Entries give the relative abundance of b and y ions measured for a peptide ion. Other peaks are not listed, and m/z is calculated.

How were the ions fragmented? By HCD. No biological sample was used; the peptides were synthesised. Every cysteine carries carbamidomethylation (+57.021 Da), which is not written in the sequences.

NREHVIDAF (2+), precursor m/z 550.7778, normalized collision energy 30
166.086 : 15 y1
237.123 : 11 y2
269.130 : 11 b4 2+
271.151 : 1 b2
318.664 : 29 b5 2+
352.150 : 3 y3
375.206 : 12 b6 2+
400.194 : 2 b3
432.720 : 100 b7 2+
465.234 : 2 y4
468.238 : 32 b8 2+
537.253 : 29 b4
636.321 : 28 b5
749.405 : 13 b6
864.432 : 10 b7
935.469 : 6 b8

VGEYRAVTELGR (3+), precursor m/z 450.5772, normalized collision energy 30
157.097 : 3 b2
175.119 : 1 y1
232.140 : 2 y2
345.224 : 5 y3
451.264 : 2 y8 2+
474.267 : 3 y4
532.796 : 19 y9 2+
575.315 : 6 y5
588.306 : 2 b11 2+
597.317 : 14 y10 2+
625.828 : 100 y11 2+
674.383 : 2 y6
676.341 : 2 b6
745.420 : 2 y7

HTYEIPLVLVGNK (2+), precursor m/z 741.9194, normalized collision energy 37
147.113 : 18 y1
239.114 : 100 b2
261.156 : 24 y2
318.177 : 57 y3
371.182 : 15 b6 2+
402.177 : 8 b3
417.246 : 49 y4
427.724 : 3 b7 2+
477.258 : 4 b8 2+
530.330 : 35 y5
531.220 : 49 b4
629.398 : 15 y6
644.304 : 55 b5
741.357 : 5 b6
742.482 : 3 y7
839.535 : 47 y8
854.441 : 30 b7
952.619 : 7 y9
953.509 : 24 b8
1066.593 : 6 b9
1081.662 : 4 y10
1165.662 : 1 b10
1244.725 : 9 y11
1345.773 : 5 y12

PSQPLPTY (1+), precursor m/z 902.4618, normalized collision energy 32
283.129 : 7 y2
313.151 : 66 b3
380.182 : 100 y3
410.203 : 40 b4
523.287 : 29 b5
590.318 : 24 y5
718.377 : 5 y6

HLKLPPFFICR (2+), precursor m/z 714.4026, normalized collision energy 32
175.119 : 3 y1
251.150 : 57 b2
379.245 : 8 b3
468.742 : 10 y7 2+
492.329 : 16 b4
595.302 : 2 y4
839.423 : 7 y6
936.476 : 100 y7
1049.560 : 24 y8
1177.655 : 42 y9
1290.739 : 6 y10

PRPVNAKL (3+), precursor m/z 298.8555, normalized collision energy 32
127.584 : 3 b2 2+
132.102 : 13 y1
225.645 : 2 b4 2+
254.161 : 100 b2
260.197 : 22 y2
282.666 : 5 b5 2+
318.185 : 1 b6 2+
321.203 : 1 y6 2+
331.234 : 5 y3
351.214 : 9 b3
399.253 : 2 y7 2+
445.277 : 5 y4
450.282 : 20 b4
544.345 : 2 y5
564.325 : 24 b5
635.362 : 2 b6

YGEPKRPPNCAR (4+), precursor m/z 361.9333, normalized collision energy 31
175.119 : 6 y1
221.092 : 7 b2
246.156 : 4 y2
350.135 : 2 b3
357.671 : 4 y6 2+
365.866 : 78 y9 3+
366.195 : 47 b6 2+
406.187 : 7 y3
427.888 : 10 y11 3+
435.722 : 17 y7 2+
499.769 : 43 y8 2+
520.230 : 2 y4
548.296 : 100 y9 2+
617.282 : 2 y5
714.335 : 12 y6

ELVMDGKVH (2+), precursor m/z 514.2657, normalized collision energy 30
156.077 : 27 y1
243.134 : 66 b2
255.145 : 14 y2
342.202 : 13 b3
343.668 : 14 y6 2+
383.240 : 1 y3
393.202 : 29 y7 2+
440.262 : 28 y4
449.744 : 6 y8 2+
555.289 : 57 y5
686.329 : 100 y6
785.397 : 51 y7
872.455 : 5 b8

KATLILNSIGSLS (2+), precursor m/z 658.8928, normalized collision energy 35
106.050 : 9 y1
200.139 : 10 b2
219.134 : 73 y2
301.187 : 10 b3
306.166 : 4 y3
320.723 : 3 b6 2+
363.187 : 10 y4
377.745 : 8 b7 2+
414.271 : 30 b4
421.261 : 41 b8 2+
476.271 : 4 y5
506.314 : 5 b10 2+
527.355 : 68 b5
640.439 : 44 b6
754.482 : 32 b7
841.514 : 100 b8
954.598 : 27 b9
1011.620 : 25 b10
1098.652 : 38 b11

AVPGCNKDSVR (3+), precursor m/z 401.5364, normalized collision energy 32
171.113 : 24 b2
175.119 : 34 y1
274.187 : 7 y2
302.674 : 2 y5 2+
359.696 : 5 y6 2+
361.219 : 58 y3
439.711 : 21 y7 2+
468.222 : 85 y8 2+
476.246 : 49 y4
516.748 : 100 y9 2+
604.341 : 21 y5
718.384 : 32 y6
878.415 : 14 y7
935.436 : 37 y8

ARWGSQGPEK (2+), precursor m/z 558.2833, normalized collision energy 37
147.113 : 29 y1
228.146 : 11 b2
276.155 : 5 y2
372.183 : 6 b7 2+
373.208 : 19 y3
430.230 : 20 y4
471.246 : 5 b4
558.278 : 100 b5
645.320 : 3 y6
686.337 : 22 b6
702.342 : 7 y7
743.358 : 70 b7
840.411 : 3 b8
888.421 : 12 y8
969.454 : 25 b9